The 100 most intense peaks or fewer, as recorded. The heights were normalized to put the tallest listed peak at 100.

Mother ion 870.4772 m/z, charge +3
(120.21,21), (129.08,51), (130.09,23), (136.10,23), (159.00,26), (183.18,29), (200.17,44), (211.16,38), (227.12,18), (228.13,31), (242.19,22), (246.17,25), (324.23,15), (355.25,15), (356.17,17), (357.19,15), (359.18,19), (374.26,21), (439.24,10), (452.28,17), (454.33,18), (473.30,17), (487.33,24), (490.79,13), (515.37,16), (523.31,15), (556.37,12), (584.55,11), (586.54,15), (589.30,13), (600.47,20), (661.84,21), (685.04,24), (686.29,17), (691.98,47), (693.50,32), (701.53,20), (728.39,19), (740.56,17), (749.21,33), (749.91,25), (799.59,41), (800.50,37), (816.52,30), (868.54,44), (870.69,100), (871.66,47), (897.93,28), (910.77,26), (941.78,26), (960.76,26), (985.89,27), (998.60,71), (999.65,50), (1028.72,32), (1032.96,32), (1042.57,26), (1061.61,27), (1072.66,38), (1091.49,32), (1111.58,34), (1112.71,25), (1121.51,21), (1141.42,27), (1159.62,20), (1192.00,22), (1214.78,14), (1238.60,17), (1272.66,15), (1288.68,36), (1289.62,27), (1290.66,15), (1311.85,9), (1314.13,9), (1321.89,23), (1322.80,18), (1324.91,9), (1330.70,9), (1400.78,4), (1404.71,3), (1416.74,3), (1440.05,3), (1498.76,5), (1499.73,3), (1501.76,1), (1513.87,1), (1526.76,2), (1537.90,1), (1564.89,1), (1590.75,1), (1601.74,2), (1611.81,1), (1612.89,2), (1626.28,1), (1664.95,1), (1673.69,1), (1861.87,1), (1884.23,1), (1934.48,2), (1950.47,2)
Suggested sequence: NLMNSGAKETLEPLIQAAQLLQVK - 0.90
PTMs: none | Formula: C114H197N31O36S | Theoretical neutral mass: 2608.4258 Da | Error: -6.1 ppm | Share of listed intensity explained: 41% | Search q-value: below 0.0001 | From protein: Unconventional myosin-Va (Myo5a, Q99104) | Organism: Mus musculus | Neutral mass: 2608.410 Da
Peak identities: y1-18 (129.08), a2 (200.17), b2 (228.13), y2 (246.17), b3 (359.18), y3 (374.26), b4 (473.30), y4 (487.33), y10^2 (556.37), a6 (589.30), y5 (600.47), y12^2 (661.84), b13^2 (693.50), y6 (728.39), b14^2 (749.91), y7 (799.59), b8 (816.52), y16^2 (897.93), b18^2 (941.78), y9 (998.60), y9 iso1 (999.65), y10 (1111.58), y10 iso1 (1112.71), b11 (1159.62), y22^2 (1192.00), b12 (1288.68), b12 iso1 (1289.62), y12 (1321.89), y12 iso1 (1322.80), b14 (1498.76), b14 iso1 (1499.73), b15 (1611.81), y15 (1664.95)

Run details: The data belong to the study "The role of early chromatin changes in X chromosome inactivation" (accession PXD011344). The sample originates from Mus musculus. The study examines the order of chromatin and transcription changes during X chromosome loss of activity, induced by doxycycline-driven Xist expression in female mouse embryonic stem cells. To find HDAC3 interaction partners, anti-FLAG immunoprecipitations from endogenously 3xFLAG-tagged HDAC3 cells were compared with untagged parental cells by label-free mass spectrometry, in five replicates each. Protein digestion was performed with trypsin. The mass spectrometer used was Orbitrap Fusion, with HCD as the fragmentation method. Expect fragment mass errors of up to 0.5 m/z.